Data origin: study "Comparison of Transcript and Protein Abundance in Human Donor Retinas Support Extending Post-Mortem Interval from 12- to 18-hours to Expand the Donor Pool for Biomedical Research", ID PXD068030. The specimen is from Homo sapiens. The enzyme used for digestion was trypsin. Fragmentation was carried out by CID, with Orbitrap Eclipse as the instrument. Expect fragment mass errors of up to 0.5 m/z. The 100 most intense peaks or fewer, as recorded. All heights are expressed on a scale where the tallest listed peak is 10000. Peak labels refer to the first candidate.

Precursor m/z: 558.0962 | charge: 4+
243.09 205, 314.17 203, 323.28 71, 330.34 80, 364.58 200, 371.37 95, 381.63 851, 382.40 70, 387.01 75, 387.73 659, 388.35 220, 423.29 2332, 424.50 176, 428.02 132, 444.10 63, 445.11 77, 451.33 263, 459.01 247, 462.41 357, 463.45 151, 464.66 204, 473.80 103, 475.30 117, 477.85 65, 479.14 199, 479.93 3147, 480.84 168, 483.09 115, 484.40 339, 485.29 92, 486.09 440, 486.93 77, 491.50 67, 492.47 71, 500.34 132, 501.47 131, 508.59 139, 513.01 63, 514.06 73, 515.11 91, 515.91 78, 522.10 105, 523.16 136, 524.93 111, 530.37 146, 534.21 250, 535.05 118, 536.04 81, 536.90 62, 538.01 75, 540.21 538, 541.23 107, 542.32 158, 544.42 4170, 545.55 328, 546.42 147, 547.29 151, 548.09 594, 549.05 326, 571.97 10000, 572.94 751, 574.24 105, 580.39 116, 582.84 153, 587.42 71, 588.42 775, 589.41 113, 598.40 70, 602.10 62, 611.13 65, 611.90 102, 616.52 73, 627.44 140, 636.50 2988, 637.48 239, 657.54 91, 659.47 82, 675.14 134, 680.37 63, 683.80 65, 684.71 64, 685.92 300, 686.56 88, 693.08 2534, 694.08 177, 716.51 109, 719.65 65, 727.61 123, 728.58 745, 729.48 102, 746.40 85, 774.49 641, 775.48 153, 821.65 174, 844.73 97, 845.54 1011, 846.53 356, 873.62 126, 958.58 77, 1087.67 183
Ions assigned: y4 484.40 | y5++ +K[TMTpro] 459.01 | y7++ +PE 571.97 | y7+++ 381.63 | y8++ +E 636.50 | y9++ +L 693.08 | y10++ +A 728.58 | b3 +[TMTpro]-GLL 588.42 | b4 +W 774.49 | b5 +A 845.54 | b5++ 423.29 | b7++ +LE 544.42 | b6++ or y10-H2O+++ 479.93 | y4 iso1 485.29 | b3 iso1 589.41 | b4 iso1 775.48 | b5 iso1 846.53
Peptide call: [TMTpro]-GLLWALEPEK[TMTpro]PLVR (0.99)
Mods: a TMTpro tag on the N-terminus and a TMTpro tag on K10; Chemical formula: C93[13C]14H175N21[15N]4O25; Theoretical neutral mass: 2228.3542 Da; Mass error: +0.7 ppm; Cleavages seen: 7 of 13; Precursor neutral mass: 2228.356 Da